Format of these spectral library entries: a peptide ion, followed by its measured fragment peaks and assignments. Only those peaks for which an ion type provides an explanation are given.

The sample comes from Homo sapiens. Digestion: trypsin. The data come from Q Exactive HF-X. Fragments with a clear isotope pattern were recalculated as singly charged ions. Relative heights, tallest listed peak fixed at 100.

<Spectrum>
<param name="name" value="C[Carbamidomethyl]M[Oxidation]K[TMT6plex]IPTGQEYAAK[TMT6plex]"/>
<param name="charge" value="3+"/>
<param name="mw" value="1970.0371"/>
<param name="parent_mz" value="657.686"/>
<mz_array>101.071 102.055 133.043 136.076 230.171 244.076 308.074 376.277 384.189 447.314 518.352 601.334 648.306 665.333 681.416 714.419 750.422 778.416 810.459 995.542 1193.642</mz_array>
<intensity_array>9.3 3.6 6.9 15.8 100.0 3.6 6.5 30.4 6.7 37.5 33.3 28.0 3.9 51.5 23.0 12.1 18.2 18.8 10.8 8.3 5.9</intensity_array>
<assignment>"imm Q" "imm E" "a(1)" "imm Y" "whole tag" "b(2)-CH4SO" "b(2)" "y(1)" "int. PTGQ" "y(2)" "y(3)" "b(3)-CH4SO" "b(3)-NH3" "b(3)" "y(4)" "b(4)-CH4SO" "a(4)" "b(4)" "y(5)" "y(7)" "y(9)"</assignment>
</Spectrum>
Confidence in the match: very high

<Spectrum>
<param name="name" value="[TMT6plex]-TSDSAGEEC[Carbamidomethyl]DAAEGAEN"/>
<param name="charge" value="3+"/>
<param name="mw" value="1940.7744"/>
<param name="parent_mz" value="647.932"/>
<mz_array>102.055 115.050 133.043 133.061 143.082 159.077 173.093 187.072 201.088 230.171 240.099 241.083 244.094 258.109 259.093 262.104 276.066 316.114 329.147 331.219 347.103 387.098 387.151 405.108 418.250 533.278 602.300 620.311 663.353 673.337 691.348 748.370 849.417 877.413 978.462 1006.456 1263.504 1281.513</mz_array>
<intensity_array>56.1 7.5 23.0 100.0 5.2 7.1 6.2 45.3 26.5 28.7 6.9 8.7 39.2 34.5 7.5 7.3 26.0 8.1 4.9 9.2 21.5 17.1 6.1 9.0 4.9 51.7 17.9 50.0 21.5 16.7 71.0 65.8 16.2 73.3 7.0 48.5 6.2 12.1</intensity_array>
<assignment>"imm E" "y(1)-H2O" "imm C(cam)" "y(1)" "int. AA" "int. SA" "int. AE-CO" "int. GE" "int. AE" "whole tag" "int. AGE-H2O" "int. EE-H2O" "y(2)-H2O" "int. AGE" "int. EE" "y(2)" "int. C[Carbamidomethyl]D" "y(3)-NH3" "int. AAEG" "b(1)" "int. C[Carbamidomethyl]DA" "int. EC[Carbamidomethyl]D-H2O" "int. AGEE" "int. EC[Carbamidomethyl]D" "b(2)" "b(3)" "b(4)-H2O" "b(4)" "a(5)" "b(5)-H2O" "b(5)" "b(6)" "a(7)" "b(7)" "a(8)" "b(8)" "b(10)-H2O" "b(10)"</assignment>
</Spectrum>
Confidence in the match: very high

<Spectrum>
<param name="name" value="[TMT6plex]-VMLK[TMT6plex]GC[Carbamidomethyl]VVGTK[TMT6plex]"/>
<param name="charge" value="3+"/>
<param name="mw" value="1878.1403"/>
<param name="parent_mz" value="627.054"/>
<mz_array>230.171 301.245 329.240 376.277 460.280 477.325 534.346 573.365 633.415 732.484 949.537 1218.749 1246.745 1306.795</mz_array>
<intensity_array>100.0 18.9 26.0 15.4 14.0 5.9 25.2 5.7 15.5 4.1 4.8 15.1 10.8 6.5</intensity_array>
<assignment>"whole tag" "a(1)" "b(1)" "y(1)" "b(2)" "y(2)" "y(3)" "b(3)" "y(4)" "y(5)" "y(7)" "a(7)" "b(7)" "y(8)"</assignment>
</Spectrum>
Confidence in the match: very high

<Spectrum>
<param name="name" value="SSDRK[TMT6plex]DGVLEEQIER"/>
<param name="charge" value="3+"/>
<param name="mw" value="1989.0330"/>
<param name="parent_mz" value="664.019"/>
<mz_array>101.071 102.055 112.087 147.077 158.093 175.072 175.120 215.140 230.171 243.135 258.109 287.136 304.162 417.246 446.201 528.278 545.306 629.395 658.017 674.349 772.928 803.393 901.459 916.474 918.487 958.483 975.509 1015.546 1046.582 1072.567 1074.577 1159.667 1187.590 1187.661 1288.711 1316.705 1417.754 1445.748 1545.813 1555.789 1573.807 1686.895 1700.954 1990.047</mz_array>
<intensity_array>3.8 5.2 4.1 3.5 5.5 2.4 36.9 1.8 14.8 4.0 2.2 3.1 3.0 2.6 2.8 2.9 8.7 3.3 2.1 10.1 3.4 9.2 2.2 11.6 38.3 5.2 4.1 2.2 6.0 22.3 5.8 3.5 3.7 6.5 4.1 18.9 7.1 21.1 10.2 2.0 20.5 3.1 12.2 100.0</intensity_array>
<assignment>"imm Q" "imm E" "imm R-NH3" "a(2)" "y(1)-NH3" "b(2)" "y(1)" "int. LE-CO" "whole tag" "int. LE" "int. EQ" "y(2)-NH3" "y(2)" "y(3)" "b(4)" "y(4)-NH3" "y(4)" "int. DRK[TMT6plex]" "prec-H2O+++" "y(5)" "y(11)++" "y(6)" "b(6)-NH3" "y(7)" "b(6)" "b(7)-NH3" "b(7)" "y(8)" "a(8)" "y(9)" "b(8)" "a(9)" "y(10)" "b(9)" "a(10)" "b(10)" "a(11)" "b(11)" "a(12)" "b(12)-H2O" "b(12)" "b(13)" "y(12)" "prec"</assignment>
</Spectrum>
Confidence in the match: very high